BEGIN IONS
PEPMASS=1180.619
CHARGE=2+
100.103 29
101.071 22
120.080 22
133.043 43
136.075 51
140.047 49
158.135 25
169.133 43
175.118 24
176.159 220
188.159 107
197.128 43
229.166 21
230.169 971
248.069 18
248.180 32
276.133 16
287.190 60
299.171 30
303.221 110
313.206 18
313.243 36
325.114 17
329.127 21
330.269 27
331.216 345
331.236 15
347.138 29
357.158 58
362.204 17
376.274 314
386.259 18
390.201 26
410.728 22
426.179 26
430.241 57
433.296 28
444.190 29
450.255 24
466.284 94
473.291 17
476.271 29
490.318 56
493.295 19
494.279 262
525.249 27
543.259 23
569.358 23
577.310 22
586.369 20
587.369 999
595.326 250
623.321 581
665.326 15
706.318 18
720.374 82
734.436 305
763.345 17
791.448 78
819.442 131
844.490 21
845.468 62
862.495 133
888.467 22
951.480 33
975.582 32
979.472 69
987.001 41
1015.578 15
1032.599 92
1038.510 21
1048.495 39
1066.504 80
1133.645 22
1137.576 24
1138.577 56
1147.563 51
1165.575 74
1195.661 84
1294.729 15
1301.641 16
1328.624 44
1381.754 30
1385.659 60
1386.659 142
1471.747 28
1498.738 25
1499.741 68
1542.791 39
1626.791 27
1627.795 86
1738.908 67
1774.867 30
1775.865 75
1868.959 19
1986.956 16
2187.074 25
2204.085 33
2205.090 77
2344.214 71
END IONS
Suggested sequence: [TMT6plex]-TYEPVC[Carbamidomethyl]SVYGIQFPNK[TMT6plex]
Assignment confidence: 99%
Close rivals: none close
Modifications: a TMT 6/10/11-plex tag on the N-terminus, carbamidomethylation on C6 and a TMT 6/10/11-plex tag on K16 | Chemical formula: C103[13C]8H168N22[15N]2O30S | Monoisotopic mass: 2359.2288 Da | Matched intensity: 76% | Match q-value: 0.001 | Protein's organism: Nematostella vectensis | Measured neutral mass: 2359.223 Da
Peaks accounted for: y1 = 376.274, y2 = 490.318, y3 = 587.369, y4 = 734.436, y5 = 862.495, y6 = 975.582, y7 = 1032.599, y8 = 1195.661, y9 = 1294.729, y10 = 1381.754, b1 = 331.216, b2 = 494.279, b3 = 623.321, b4 = 720.374, b5 = 819.442, b6 = 979.472, b7 = 1066.504, b8 = 1165.575, b9 = 1328.624, b10 = 1385.659, b11 = 1498.738, b12 = 1626.791, y2-NH3 = 473.291, y3-H2O = 569.358, y5-NH3 = 845.468, y7-NH3 = 1015.578, b2-H2O = 476.271, b7-H2O = 1048.495, b8-H2O = 1147.563, a1 = 303.221, a2 = 466.284, a3 = 595.326, a5 = 791.448, a6 = 951.480, a7 = 1038.510, a8 = 1137.576, PV-CO internal = 169.133, PV internal = 197.128, C[Carbamidomethyl]S internal = 248.069, QF internal = 276.133, GIQ internal = 299.171, VC[Carbamidomethyl]S-H2O internal = 329.127, VC[Carbamidomethyl]S internal = 347.138, PVC[Carbamidomethyl] internal = 357.158, PVC[Carbamidomethyl]S internal = 444.190, PVC[Carbamidomethyl]SV internal = 543.259, PVC[Carbamidomethyl]SVY internal = 706.318, Imm-Q = 101.071, Imm-F = 120.080, Imm-C(cam) = 133.043, Imm-Y = 136.075, tag ion = 230.169

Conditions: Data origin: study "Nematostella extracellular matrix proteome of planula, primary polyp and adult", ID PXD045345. Species sampled: Nematostella vectensis. Sample details: material: decellularized mesoglea (extracellular matrix). Protein digestion was performed with trypsin. Instrument | Q Exactive.